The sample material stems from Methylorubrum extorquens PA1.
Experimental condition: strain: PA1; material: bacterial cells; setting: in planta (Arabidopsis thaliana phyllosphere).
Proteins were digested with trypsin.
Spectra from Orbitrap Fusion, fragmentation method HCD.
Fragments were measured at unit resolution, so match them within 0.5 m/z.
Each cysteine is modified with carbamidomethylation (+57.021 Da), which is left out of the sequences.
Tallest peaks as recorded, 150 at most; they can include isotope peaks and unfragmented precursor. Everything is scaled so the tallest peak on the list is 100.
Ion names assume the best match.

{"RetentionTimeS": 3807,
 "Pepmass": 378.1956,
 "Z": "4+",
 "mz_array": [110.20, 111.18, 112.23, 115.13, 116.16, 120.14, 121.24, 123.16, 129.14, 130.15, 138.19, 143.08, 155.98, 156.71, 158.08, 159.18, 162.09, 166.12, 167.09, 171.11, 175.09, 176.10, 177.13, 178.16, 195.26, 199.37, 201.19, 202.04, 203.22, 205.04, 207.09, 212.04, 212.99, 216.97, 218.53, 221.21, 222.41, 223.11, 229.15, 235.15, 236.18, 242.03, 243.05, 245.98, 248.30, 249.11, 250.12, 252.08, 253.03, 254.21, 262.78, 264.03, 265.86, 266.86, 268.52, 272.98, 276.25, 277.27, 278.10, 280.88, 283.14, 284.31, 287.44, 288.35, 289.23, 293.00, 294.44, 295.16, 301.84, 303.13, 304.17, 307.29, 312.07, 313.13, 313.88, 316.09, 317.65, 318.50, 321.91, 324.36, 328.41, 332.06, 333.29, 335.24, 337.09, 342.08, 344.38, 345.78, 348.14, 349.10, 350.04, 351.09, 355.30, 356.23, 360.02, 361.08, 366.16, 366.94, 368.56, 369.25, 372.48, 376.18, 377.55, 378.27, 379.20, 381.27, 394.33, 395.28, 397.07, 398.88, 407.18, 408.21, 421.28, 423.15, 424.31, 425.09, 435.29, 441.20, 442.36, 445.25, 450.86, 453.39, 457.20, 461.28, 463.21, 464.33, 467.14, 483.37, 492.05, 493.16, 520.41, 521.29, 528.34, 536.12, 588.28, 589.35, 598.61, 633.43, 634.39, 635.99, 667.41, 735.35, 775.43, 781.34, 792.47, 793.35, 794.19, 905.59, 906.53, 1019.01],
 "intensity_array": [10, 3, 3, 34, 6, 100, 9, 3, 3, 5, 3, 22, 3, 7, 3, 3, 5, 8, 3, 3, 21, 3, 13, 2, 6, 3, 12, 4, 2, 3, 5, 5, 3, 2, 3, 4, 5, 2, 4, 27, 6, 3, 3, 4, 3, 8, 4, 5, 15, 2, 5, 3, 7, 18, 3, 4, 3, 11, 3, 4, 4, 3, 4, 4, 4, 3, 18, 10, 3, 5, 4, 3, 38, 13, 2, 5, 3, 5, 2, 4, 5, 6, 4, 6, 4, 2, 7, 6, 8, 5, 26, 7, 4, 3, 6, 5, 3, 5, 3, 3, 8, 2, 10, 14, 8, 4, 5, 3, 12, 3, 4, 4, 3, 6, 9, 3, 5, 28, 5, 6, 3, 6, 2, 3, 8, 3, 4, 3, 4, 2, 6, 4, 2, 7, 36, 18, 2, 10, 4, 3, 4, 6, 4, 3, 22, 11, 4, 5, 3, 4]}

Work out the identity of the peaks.
120.14: imm. F; 312.07: y2; 588.28: y4; 115.13: a2; 441.20: y3; 143.08: b2; 792.47: y6; 175.09: y1; 294.44: b6-H2O++ or y4++; 589.35: y4 iso1; 397.07: y6++; 793.35: y6 iso1; 110.20: imm. H; 424.31: y10+++ or y3-NH3; 735.35: y5; 442.36: y3 iso1; 775.43: b8

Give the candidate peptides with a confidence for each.
1) AAPHDILGFFEHR (confidence 0.99)

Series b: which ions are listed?
b2 and b8.

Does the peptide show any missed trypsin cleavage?
There are none.